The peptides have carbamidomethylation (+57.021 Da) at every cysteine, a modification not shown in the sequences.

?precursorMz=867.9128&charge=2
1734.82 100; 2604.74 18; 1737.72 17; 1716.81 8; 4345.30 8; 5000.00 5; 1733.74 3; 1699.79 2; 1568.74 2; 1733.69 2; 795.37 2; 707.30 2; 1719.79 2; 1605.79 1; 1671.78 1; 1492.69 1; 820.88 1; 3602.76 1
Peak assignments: y6 707.30 | y13 1492.69 | y14 +L 1605.79 | p 1734.82
Candidate sequences:
1. ELGLEKDDKEAMNDK	tentative

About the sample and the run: Biological source: Adineta vaga. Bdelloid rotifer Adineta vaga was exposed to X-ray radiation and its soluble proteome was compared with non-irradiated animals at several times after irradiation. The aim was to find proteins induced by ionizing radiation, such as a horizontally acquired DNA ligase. Protein digestion was performed with trypsin. Spectra were acquired on timsTOF Pro.